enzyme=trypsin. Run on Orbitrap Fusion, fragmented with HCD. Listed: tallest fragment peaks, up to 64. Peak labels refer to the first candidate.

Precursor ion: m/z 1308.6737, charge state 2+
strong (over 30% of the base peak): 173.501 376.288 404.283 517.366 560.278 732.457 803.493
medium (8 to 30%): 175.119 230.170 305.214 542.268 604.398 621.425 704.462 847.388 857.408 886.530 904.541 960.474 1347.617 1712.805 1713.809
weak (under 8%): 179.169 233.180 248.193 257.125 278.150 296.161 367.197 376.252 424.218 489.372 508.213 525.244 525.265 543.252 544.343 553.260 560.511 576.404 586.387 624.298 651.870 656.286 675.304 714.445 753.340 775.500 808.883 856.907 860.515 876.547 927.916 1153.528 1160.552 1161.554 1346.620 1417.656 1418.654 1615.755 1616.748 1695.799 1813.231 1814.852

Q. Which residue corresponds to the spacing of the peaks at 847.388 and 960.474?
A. Gap of 113.086 observed, consistent with residue mass 113.084 for leucine or isoleucine (L/I).

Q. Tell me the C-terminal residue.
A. R = arginine.

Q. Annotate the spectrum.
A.
| m/z | ion |
|---|---|
| 175.12 | y1 +R |
| 560.28 | y4 +QQE |
| 675.30 | y5 +D |
| 847.39 | y7 +AT |
| 960.47 | y8 +L |
| 1160.55 | y10 +AE |
| 1346.62 | y12 +GE |
| 1417.66 | y13 +A |
| 1615.76 | y15 +PT |
| 1712.81 | y16 +P |
| 856.91 | y16²⁺ |
| 404.28 | b1 +[TMTpro]-V |
| 517.37 | b2 +L |
| 604.40 | b3 +S |
| 732.46 | b4 +Q |
| 803.49 | b5 +A |
| 904.54 | b6 +T |
| 542.27 | y4-H2O |
| 543.25 | y4-NH3 |
| 586.39 | b3-H2O |
| 714.45 | b4-H2O |
| 886.53 | b6-H2O |
| 376.29 | a1 |
| 489.37 | a2 |
| 576.40 | a3 |
| 704.46 | a4 |
| 775.50 | a5 |
| 876.55 | a6 |
| 257.13 | internal QQ |
| 278.15 | internal TPP-H2O |
| 296.16 | internal TPP |
| 367.20 | internal ATPP |
| 424.22 | internal PPTAG |
| 553.26 | internal PPTAGE |
| 305.21 | whole tag |
| 857.41 | y16²⁺ M+1 |
| 1161.55 | y10 M+1 |
| 1418.65 | y13 M+1 |
| 1616.75 | y15 M+1 |

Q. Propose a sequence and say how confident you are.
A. [TMTpro]-VLSQATPPTAGEAELATDQQER [99%]

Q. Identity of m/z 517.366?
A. m/z 517.366 is identified as b2, representing the first 2 residues (VL), charge 1+.

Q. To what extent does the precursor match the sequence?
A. Referenced to the computed m/z of 1308.6754, the error is -1.3 ppm.

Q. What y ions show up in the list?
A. y1, y4, y5, y7, y8, y10, y12, y13, y15 and y16.